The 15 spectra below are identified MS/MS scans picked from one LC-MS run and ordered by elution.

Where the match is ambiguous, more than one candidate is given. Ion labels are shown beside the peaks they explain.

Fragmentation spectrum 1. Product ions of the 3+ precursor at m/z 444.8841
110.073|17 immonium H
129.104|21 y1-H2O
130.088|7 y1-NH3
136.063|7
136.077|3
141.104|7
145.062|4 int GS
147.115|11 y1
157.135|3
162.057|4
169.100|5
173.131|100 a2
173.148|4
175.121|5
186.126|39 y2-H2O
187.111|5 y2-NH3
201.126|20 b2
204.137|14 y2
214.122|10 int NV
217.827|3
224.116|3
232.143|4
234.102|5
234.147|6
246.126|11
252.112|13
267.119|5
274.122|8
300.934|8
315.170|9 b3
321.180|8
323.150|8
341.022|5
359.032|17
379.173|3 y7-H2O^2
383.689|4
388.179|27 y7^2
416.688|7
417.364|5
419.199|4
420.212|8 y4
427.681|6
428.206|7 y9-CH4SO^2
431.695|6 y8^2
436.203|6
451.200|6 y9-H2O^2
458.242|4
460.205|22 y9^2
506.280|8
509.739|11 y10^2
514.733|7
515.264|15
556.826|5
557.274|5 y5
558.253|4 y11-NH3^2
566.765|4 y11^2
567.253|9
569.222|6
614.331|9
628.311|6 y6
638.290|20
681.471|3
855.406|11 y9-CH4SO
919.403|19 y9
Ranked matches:
1. SLNVGSM[Oxidation]AHSEGK	99%

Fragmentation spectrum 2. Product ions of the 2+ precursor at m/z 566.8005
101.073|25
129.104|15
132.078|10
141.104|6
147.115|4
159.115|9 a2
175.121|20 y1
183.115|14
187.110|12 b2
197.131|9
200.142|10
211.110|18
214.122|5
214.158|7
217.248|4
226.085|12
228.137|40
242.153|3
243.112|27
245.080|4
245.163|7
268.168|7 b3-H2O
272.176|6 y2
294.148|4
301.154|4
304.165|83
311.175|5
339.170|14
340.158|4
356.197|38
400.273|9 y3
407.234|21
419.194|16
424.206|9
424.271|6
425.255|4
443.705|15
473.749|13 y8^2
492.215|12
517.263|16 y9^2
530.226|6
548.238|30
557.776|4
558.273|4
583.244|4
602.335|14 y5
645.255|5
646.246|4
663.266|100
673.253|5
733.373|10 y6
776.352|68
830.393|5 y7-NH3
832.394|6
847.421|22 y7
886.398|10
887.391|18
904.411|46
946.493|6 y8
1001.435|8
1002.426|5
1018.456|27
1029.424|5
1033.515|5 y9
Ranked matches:
1. VSVNMSDKPR	99%

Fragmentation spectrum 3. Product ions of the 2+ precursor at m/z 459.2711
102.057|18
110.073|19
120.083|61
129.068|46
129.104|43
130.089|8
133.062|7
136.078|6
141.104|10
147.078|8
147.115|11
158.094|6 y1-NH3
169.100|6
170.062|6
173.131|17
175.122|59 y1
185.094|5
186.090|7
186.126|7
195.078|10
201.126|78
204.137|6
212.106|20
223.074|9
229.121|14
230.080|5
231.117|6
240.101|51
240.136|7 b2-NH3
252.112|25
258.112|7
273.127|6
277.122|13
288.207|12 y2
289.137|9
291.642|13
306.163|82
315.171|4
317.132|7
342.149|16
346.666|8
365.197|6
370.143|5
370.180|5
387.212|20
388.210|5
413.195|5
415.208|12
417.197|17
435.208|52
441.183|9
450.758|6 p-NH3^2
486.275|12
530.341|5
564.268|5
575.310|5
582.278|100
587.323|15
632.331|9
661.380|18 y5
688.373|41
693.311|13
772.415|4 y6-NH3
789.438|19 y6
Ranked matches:
1. KQMLEIR	90%

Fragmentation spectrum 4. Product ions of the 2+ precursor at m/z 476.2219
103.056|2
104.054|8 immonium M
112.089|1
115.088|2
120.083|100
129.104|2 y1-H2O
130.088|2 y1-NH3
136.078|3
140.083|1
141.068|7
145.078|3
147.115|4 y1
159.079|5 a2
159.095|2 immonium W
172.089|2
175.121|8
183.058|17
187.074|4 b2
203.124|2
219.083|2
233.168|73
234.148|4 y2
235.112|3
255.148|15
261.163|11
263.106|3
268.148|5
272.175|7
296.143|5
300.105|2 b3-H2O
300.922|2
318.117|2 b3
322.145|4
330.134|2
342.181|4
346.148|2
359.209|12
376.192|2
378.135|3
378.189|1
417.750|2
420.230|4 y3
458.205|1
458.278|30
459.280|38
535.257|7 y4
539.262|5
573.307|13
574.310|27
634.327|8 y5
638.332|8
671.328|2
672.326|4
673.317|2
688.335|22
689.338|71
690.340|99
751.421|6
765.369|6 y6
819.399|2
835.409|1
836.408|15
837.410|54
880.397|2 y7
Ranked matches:
1. ADMVDWSK	90%
Looks chimeric with: LFDDVSPR, 2+, precursor 474.75. Ions: 175.121 -> y1; 261.163 -> b2; 272.175 -> y2; 359.209 -> y3; 376.192 -> b3; 458.278 -> y4; 573.307 -> y5; 688.335 -> y6; 835.409 -> y7

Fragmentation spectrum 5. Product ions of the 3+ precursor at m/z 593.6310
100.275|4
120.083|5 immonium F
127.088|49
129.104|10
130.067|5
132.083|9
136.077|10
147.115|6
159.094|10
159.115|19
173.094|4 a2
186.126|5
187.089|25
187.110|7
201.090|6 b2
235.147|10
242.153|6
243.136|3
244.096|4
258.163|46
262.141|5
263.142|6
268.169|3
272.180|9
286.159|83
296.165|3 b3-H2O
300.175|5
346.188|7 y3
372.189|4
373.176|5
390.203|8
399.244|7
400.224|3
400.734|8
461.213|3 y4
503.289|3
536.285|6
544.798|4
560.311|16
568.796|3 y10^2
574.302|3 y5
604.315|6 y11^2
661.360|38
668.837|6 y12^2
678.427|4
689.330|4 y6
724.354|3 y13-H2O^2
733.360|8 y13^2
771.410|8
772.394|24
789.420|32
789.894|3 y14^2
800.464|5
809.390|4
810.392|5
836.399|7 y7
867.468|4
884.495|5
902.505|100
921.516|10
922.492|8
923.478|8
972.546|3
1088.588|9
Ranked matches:
1. EAIEEAATKFDIDGNR	90%
Looks chimeric with: VWLQTGLQDK, 2+, precursor 594.33. Ions: 147.115 -> y1; 262.141 -> y2; 286.159 -> b2; 390.203 -> y3; 399.244 -> b3; 503.289 -> y4; 560.311 -> y5; 661.360 -> y6; 789.420 -> y7; 902.505 -> y8; 1088.588 -> y9

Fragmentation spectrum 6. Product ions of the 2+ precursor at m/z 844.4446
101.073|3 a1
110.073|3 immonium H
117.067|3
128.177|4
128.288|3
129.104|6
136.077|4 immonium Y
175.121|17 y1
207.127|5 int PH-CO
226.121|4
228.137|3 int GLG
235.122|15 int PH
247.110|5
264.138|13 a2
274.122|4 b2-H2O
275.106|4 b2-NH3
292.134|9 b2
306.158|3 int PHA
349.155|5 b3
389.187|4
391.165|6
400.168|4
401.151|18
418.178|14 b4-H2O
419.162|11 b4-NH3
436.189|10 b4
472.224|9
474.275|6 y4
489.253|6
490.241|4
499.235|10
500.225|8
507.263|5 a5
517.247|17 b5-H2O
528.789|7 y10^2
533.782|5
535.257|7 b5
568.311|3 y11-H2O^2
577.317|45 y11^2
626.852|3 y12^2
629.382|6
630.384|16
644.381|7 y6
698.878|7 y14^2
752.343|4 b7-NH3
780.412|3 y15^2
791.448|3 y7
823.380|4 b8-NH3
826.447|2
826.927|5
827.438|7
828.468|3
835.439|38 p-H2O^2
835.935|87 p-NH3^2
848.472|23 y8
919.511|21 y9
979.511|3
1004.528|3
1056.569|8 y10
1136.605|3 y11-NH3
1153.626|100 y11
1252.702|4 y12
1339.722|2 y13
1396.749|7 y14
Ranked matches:
1. QYGSVPHAGFGLGLER	99%

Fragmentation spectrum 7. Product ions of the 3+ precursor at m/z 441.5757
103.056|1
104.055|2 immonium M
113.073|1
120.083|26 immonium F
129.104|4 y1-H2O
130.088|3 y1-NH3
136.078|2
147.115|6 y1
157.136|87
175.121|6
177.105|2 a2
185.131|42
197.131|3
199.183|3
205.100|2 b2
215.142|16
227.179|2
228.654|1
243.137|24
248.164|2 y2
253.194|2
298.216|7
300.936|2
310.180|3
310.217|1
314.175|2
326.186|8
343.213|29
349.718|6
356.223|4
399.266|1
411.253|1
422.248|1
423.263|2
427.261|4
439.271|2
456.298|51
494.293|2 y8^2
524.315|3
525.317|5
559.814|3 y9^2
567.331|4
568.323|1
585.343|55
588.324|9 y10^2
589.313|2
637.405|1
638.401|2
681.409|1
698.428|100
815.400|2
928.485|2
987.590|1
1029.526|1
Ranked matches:
1. FGMMLRPEITK	90%
Looks chimeric with: AILELPAR, 2+, precursor 441.78. Ions: 175.121 -> y1; 185.131 -> b2; 298.216 -> b3; 343.213 -> y3; 427.261 -> b4; 456.298 -> y4; 585.343 -> y5; 637.405 -> b6; 698.428 -> y6

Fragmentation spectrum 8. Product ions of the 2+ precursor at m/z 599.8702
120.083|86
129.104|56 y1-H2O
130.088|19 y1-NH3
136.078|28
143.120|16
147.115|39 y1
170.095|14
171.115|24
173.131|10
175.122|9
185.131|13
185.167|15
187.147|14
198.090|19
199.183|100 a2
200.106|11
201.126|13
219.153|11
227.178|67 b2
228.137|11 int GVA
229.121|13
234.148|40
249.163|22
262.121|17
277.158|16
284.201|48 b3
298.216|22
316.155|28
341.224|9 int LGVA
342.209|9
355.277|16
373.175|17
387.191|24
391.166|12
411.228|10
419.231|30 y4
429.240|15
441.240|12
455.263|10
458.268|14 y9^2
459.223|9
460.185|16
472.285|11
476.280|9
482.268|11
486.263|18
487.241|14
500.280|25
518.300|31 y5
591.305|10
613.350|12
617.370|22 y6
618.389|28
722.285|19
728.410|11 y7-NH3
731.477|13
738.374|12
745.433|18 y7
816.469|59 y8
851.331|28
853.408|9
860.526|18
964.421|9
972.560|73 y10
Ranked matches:
1. LLGVAQVVGNTK	99%

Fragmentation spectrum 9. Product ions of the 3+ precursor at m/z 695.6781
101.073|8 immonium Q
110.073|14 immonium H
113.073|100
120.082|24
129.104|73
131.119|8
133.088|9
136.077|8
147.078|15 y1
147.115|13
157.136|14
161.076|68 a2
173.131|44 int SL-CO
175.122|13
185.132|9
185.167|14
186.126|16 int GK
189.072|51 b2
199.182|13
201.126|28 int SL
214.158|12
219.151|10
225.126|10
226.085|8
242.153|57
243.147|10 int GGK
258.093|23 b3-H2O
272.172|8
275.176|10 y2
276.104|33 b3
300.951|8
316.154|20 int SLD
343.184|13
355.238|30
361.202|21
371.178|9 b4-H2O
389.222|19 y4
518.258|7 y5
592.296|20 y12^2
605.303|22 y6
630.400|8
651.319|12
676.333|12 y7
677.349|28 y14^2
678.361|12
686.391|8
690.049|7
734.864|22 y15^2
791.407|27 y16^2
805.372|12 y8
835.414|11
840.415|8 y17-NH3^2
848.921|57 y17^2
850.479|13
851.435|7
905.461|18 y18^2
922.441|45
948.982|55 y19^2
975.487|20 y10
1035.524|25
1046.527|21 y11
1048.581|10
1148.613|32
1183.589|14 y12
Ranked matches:
1. GMSLDIDGLHAGIEASEGGKQ	99%
Looks chimeric with: IQLISTEGEFPR, 2+, precursor 695.38. Ions: 175.122 -> y1; 242.153 -> b2; 355.238 -> b3; 922.441 -> y8; 1035.524 -> y9; 1148.613 -> y10

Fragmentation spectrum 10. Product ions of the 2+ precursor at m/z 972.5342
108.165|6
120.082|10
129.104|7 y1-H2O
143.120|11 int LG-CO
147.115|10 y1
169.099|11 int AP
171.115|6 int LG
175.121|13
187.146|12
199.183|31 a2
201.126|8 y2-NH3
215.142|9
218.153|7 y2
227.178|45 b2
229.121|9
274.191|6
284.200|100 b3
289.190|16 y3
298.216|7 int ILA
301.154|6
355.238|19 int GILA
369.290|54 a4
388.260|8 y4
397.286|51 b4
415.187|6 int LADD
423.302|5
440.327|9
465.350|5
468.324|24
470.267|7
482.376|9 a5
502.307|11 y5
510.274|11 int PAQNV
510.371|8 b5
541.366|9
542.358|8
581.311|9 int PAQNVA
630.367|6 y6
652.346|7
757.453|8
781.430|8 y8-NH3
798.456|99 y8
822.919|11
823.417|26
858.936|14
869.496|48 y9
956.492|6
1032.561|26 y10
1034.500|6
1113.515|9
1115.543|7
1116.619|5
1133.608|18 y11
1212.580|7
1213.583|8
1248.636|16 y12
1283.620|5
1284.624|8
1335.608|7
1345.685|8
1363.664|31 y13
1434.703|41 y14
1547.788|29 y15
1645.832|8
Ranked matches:
1. ILGILADDTYAPAQNVAAK	99%

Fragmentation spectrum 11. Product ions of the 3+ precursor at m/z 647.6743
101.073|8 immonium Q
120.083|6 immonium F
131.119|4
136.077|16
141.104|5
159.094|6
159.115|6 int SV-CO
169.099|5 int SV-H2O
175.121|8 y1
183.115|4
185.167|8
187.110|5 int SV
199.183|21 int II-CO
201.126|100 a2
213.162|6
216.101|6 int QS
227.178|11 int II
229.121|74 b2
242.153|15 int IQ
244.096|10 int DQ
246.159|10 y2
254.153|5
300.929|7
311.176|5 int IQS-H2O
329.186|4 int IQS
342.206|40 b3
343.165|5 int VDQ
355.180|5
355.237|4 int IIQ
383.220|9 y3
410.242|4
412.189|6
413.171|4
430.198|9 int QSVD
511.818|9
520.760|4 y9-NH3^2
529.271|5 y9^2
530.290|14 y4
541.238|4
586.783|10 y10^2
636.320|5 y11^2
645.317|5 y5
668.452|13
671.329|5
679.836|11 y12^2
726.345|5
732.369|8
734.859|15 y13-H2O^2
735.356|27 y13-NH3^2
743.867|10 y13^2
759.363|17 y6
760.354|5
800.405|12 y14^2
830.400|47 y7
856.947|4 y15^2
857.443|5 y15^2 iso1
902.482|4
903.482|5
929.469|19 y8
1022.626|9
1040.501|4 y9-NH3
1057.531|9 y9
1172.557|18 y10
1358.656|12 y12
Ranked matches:
1. DIIIQSVDQVANDFHAR	99%

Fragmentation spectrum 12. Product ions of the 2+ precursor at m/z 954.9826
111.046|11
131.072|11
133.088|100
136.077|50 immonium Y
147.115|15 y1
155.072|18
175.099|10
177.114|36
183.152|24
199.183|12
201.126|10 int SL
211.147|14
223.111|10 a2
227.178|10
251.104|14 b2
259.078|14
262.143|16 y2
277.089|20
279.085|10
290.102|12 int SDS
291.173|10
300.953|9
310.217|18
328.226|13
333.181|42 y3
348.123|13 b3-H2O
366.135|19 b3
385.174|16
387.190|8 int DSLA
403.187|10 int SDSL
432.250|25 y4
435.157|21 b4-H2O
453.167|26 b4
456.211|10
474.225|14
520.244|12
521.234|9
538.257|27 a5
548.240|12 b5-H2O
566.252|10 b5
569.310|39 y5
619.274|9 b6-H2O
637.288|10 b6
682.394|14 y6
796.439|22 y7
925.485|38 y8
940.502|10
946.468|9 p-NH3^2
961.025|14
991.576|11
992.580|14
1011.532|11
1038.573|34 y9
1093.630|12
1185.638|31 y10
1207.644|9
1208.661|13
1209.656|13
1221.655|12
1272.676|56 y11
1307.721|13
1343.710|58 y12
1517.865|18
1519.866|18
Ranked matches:
1. YSDSLASFIENLHVADK	99%

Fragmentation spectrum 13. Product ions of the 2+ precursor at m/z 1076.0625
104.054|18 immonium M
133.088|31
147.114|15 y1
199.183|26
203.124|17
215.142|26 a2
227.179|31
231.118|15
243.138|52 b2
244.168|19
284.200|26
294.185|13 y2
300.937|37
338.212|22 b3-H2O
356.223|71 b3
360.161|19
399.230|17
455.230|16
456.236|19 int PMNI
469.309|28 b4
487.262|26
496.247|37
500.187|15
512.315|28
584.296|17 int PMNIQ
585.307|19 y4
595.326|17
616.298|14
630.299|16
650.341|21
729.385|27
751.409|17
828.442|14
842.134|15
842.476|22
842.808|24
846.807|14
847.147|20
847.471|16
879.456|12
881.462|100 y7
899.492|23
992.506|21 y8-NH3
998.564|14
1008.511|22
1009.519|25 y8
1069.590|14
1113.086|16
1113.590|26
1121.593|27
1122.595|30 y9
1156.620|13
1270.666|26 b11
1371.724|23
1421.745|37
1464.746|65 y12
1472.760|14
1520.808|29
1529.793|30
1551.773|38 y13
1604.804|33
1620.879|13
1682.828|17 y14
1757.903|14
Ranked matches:
1. EILLMSPMNIQPQAYQFK	99%

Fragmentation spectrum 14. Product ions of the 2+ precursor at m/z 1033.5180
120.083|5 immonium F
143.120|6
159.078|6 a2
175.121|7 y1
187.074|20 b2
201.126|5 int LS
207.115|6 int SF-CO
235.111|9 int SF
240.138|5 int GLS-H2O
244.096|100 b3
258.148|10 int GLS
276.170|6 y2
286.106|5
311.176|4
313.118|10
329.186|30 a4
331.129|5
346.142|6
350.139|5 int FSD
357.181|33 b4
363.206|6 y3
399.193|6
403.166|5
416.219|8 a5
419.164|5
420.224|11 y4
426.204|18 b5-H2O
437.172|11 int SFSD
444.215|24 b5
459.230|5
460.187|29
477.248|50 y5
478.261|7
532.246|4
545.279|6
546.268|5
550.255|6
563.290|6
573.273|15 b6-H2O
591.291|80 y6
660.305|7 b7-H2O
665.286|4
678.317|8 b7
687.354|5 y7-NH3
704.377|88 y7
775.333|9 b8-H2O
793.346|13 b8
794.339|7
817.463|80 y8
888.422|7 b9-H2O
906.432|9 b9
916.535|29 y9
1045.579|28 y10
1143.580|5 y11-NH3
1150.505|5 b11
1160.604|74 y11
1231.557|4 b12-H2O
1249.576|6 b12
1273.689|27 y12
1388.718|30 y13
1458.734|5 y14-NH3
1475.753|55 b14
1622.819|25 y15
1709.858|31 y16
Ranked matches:
1. DAGLSFSDIDEVILNGGSTR	99%

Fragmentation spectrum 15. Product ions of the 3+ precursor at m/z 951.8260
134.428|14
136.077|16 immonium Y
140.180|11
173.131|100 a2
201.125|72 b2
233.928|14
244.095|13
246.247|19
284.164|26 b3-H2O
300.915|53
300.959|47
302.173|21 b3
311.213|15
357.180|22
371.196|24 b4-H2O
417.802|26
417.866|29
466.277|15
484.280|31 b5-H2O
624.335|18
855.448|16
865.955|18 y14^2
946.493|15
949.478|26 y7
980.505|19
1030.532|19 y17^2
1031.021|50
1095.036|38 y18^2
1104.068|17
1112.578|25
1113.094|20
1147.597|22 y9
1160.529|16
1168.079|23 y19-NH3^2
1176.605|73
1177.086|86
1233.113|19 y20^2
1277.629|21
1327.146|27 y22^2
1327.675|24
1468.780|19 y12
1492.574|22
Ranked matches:
1. TVTSLYETEVFDALHVVYNHFVNR	90%

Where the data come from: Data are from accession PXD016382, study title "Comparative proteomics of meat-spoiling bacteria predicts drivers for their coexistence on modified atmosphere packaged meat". The digest was prepared with trypsin. Spectra were recorded on Q Exactive HF-X using HCD fragmentation.